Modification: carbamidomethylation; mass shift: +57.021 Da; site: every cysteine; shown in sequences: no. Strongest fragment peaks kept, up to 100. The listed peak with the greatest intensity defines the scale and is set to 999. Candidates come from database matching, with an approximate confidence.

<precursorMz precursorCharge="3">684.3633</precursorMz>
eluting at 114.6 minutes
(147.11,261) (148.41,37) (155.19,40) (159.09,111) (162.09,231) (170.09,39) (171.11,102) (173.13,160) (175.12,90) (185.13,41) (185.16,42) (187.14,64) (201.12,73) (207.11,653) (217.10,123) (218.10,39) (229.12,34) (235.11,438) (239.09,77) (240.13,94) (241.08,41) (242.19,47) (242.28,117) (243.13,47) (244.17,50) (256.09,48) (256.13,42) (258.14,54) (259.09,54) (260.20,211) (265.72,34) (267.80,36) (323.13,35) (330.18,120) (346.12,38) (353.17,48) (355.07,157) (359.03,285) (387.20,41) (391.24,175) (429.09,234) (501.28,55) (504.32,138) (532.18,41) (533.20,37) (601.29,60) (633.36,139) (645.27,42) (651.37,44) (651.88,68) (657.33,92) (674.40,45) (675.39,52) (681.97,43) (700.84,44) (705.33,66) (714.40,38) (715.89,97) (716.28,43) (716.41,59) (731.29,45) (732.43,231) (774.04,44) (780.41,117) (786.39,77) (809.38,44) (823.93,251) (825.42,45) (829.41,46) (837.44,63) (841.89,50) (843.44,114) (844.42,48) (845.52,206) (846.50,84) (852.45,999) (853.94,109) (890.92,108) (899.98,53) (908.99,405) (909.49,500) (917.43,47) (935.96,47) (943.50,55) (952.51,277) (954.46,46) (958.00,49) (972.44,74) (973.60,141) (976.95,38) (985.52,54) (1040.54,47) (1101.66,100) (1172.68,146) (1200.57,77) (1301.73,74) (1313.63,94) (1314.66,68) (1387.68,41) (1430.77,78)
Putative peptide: FSLGSEEEAQKIVELMIK
Confidence: 0.99
Modified residues: none; Mass error: +1.2 ppm; Cleavages seen: 17 of 17; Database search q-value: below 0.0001; Protein match: Nitroreductase domain-containing protein (BATR1942_19600, A0ABM5M415); Position in protein: 56-73; Species: Bacillus atrophaeus; Residues the ladder does not order: none
Annotated peaks:
- 147.11: y1
- 171.11: int(LG)
- 173.13: int(SL-28)
- 201.12: int(SL)
- 207.11: a2
- 217.10: b2-18
- 229.12: int(VE)
- 235.11: b2
- 240.13: int(SLG-18)
- 241.08: int(EE-18)
- 242.19: y2-18
- 243.13: int(EL)
- 258.14: int(SLG)
- 259.09: int(EE)
- 260.20: y2
- 330.18: b3-18
- 346.12: int(SEE)
- 387.20: b4-18
- 391.24: y3
- 504.32: y4
- 633.36: y5
- 651.37: y11(2+)
- 715.89: y12(2+)
- 732.43: y6
- 780.41: y13(2+)
- 823.93: y14(2+)
- 843.44: y15-18(2+)
- 845.52: y7
- 852.45: y15(2+)
- 899.98: y16-18(2+)
- 908.99: y16(2+)
- 909.49: y16(2+) iso1
- 943.50: y17-18(2+)
- 952.51: y17(2+)
- 973.60: y8
- 1101.66: y9
- 1172.68: y10
- 1301.73: y11
- 1430.77: y12

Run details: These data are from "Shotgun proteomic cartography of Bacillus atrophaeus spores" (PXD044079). Sample source (organism): Bacillus atrophaeus ATCC 9372. Peptides were produced with trypsin as the protease. Acquisition instrument: Q Exactive HF.